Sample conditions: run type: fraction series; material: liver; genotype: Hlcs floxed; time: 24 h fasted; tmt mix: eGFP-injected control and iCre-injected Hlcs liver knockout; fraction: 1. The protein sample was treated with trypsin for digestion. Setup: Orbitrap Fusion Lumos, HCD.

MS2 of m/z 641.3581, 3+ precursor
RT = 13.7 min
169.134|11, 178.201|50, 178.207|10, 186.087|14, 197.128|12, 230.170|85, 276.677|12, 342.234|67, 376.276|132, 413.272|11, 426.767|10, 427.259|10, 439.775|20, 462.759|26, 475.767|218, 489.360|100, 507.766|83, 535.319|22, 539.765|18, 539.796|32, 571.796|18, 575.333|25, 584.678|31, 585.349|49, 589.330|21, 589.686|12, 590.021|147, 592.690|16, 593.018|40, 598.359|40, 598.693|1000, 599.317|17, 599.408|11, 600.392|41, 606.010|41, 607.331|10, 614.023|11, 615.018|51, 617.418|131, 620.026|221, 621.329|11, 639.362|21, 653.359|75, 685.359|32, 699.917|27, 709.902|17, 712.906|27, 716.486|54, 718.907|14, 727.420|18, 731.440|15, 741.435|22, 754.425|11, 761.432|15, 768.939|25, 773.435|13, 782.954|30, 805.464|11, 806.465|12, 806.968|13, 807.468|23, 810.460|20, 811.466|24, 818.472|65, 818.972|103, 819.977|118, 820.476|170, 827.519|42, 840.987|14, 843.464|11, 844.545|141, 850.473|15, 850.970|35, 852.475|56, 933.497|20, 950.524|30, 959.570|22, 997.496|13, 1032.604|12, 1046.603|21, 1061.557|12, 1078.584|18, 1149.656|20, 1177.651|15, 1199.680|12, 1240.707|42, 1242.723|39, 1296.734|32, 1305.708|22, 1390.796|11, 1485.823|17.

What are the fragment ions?
376.276,y1+
489.360,y2+
617.418,y3+
716.486,y4+
844.545,y5+
959.570,y6+
1046.603,y7+
1242.723,y9+
699.917,y10++
773.435,y11++
539.765,b7++
599.408,y3-H2O+
600.392,y3-NH3+
827.519,y5-NH3+
741.435,y11-CH4SO++
620.026,parent-CH4SO+++
230.170,whole tag

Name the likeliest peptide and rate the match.
[+229.1629]-M[+15.9949]M[+15.9949]RPVSDQVQIK[+229.1629]
Match probability: 99%